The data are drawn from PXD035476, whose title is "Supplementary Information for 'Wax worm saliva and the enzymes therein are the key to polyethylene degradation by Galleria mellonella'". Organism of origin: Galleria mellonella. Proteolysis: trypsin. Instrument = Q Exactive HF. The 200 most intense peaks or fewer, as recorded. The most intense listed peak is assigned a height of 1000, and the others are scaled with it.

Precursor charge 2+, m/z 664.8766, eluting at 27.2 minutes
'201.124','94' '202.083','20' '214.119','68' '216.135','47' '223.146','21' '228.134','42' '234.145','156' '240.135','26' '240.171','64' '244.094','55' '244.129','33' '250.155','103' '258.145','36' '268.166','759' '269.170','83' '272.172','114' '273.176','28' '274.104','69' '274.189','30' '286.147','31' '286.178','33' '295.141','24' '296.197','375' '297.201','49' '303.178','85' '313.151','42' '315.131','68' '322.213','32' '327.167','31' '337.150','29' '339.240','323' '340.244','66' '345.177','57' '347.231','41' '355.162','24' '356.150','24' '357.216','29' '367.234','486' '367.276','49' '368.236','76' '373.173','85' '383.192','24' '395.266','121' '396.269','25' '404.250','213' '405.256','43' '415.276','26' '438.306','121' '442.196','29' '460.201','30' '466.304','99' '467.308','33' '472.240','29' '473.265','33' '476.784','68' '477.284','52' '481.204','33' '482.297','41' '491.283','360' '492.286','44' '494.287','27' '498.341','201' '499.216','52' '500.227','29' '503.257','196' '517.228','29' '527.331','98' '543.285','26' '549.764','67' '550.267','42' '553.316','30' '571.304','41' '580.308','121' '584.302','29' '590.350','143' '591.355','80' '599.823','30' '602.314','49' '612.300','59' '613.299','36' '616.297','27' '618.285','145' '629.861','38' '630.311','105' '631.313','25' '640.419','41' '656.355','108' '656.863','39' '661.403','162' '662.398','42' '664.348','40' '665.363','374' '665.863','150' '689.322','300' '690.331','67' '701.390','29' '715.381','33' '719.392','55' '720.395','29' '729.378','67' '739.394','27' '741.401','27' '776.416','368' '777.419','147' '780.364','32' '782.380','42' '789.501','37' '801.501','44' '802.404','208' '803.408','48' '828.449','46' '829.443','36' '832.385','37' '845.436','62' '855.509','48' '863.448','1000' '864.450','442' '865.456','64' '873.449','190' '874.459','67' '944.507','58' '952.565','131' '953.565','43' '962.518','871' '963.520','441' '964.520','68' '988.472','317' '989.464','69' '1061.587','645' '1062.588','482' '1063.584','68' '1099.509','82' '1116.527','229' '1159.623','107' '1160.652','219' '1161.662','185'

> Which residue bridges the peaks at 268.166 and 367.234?
A residue mass of 99.068, that of valine (V), matches the observed gap of 99.068.

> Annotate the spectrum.
234.15: y(2), 347.23: y(3), 404.25: y(4), 491.28: y(5), 590.35: y(6), 719.39: y(7), 776.42: y(8), 863.45: y(9), 962.52: y(10), 1061.59: y(11), 1160.65: y(12), 268.17: b(3), 367.23: b(4), 466.30: b(5), 739.39: b(8), 216.14: y(2)-H2O, 701.39: y(7)-H2O, 845.44: y(9)-H2O, 944.51: y(10)-H2O, 250.16: b(3)-H2O, 240.17: a(3), 339.24: a(4), 438.31: a(5), 656.36: parent-NH3^2, 201.12: int LS, 240.14: int SGL-H2O, 244.13: int VSG, 258.15: int SGL, 274.10: int SGE, 286.18: int VVS, 296.20: int PVV, 345.18: int SGLS, 357.22: int VSGL, 373.17: int VSGE, 395.27: int PVVV, 482.30: int PVVVS, 269.17: b(3) 13C, 297.20: int PVV 13C, 340.24: a(4) 13C, 368.24: b(4) 13C, 396.27: int PVVV 13C, 405.26: y(4) 13C, 467.31: b(5) 13C, 492.29: y(5) 13C, 591.36: y(6) 13C, 656.86: parent-NH3^2 13C, 720.40: y(7) 13C, 777.42: y(8) 13C, 864.45: y(9) 13C, 865.46: y(9) 13C2, 963.52: y(10) 13C, 964.52: y(10) 13C2, 1062.59: y(11) 13C, 1063.58: y(11) 13C2, 1161.66: y(12) 13C

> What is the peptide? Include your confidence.
APVVVSGEVSGLSK
Match confidence: very strong